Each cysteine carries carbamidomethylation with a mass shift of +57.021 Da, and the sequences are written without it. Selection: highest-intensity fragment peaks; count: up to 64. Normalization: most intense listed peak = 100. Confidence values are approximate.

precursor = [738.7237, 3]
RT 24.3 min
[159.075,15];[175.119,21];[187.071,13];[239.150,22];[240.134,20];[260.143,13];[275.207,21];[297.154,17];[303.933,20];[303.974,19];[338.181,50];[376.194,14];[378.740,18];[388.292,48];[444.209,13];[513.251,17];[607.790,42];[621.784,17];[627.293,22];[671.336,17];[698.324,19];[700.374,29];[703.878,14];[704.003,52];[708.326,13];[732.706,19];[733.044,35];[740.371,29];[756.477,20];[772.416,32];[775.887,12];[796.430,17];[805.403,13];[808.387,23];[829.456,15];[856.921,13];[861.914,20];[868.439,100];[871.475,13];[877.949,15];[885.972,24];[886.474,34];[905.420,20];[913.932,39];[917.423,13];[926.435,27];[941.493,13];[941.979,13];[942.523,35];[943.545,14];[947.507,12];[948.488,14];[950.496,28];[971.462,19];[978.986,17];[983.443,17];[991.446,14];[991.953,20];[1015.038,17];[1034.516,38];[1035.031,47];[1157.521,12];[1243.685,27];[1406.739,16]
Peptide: DAKENLHYTTVADRPDIKK - 0.99
PTMs: none; Elemental formula: C96H156N28O32; Calculated monoisotopic mass: 2213.1440 Da; Mass error: +2.4 ppm; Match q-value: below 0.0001; Measured neutral mass: 2213.149 Da; Order not shown by the fragments: N5-L6, T9-V11, A12-D13, R14-D16
Fragment annotation:
- a2, 159.075
- b2, 187.071
- y2, 275.207
- b3-H2O, 297.154
- y6++, 378.740
- y3, 388.292
- b4, 444.209
- b6, 671.336
- y18+++, 700.374
- y12++, 703.878
- precursor-H2O+++, 732.706
- precursor-NH3+++, 733.044
- y6, 756.477
- y13++, 772.416
- b7, 808.387
- y15++, 885.972
- y15++ M+1, 886.474
- b16-NH3++, 905.420
- b16++, 913.932
- y16-H2O++, 941.493
- y16-NH3++, 941.979
- y8, 942.523
- y16++, 950.496
- b8, 971.462
- b18++, 1034.516
- y11, 1243.685
- y12, 1406.739

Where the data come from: The sample originates from Mus musculus. The protease here was trypsin. Instrument: Q Exactive HF (fragmentation by HCD).